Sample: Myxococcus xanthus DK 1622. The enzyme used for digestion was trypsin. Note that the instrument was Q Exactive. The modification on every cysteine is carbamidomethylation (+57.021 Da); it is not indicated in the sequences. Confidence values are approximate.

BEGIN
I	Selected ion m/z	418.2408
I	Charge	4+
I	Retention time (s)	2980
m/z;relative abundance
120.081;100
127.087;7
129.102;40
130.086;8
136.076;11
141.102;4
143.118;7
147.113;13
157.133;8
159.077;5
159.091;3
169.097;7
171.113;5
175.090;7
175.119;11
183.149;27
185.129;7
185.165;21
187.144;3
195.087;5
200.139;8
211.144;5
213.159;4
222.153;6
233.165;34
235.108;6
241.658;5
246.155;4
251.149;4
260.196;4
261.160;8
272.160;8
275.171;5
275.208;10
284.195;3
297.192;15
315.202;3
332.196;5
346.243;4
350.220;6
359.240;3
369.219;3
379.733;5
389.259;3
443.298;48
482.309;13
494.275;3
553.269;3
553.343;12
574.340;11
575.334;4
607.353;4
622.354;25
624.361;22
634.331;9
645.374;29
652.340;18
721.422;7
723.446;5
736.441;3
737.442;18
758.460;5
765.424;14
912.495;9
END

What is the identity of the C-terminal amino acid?
Lysine, i.e. K.

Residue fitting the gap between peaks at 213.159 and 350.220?
Peak-to-peak difference 137.061; matches histidine (H), residue mass 137.059.

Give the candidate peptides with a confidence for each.
VIHGSTGLFIAMPAKK, 0.99

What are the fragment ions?
y1 +K at 147.113 | y2 +K at 275.208 | y3 +A at 346.243 | y4 +P at 443.298 | y4(2+) at 222.153 | y5 +M at 574.340 | y6 +A at 645.374 | y7 +I at 758.460 | y7(2+) at 379.733 | b2 +VI at 213.159 | b3 +H at 350.220 | b5 +GS at 494.275 | b7 +TG at 652.340 | b8 +L at 765.424 | b9 +F at 912.495 | y1-H2O at 129.102 | y1-NH3 at 130.086 | b7-H2O at 634.331 | a2 at 185.165 | int(PA-CO) at 141.102 | int(GL-CO) at 143.118 | int(IA-CO) at 157.133 | int(TG) at 159.077 | int(PA) at 169.097 | int(GL) at 171.113 | int(IA) at 185.129 | int(HG) at 195.087 | int(AK) at 200.139 | int(LF-CO) at 233.165 | int(IH) at 251.149 | int(LF) at 261.160 | int(TGL) at 272.160 | int(PAK) at 297.192 | int(FIA) at 332.196 | Imm-F at 120.081

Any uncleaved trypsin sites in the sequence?
It contains 1, located after K15.

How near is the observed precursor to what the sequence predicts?
Against the calculated m/z of 418.2419, the error is -2.7 ppm.

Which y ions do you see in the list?
y1, y2, y3, y4, y5, y6 and y7.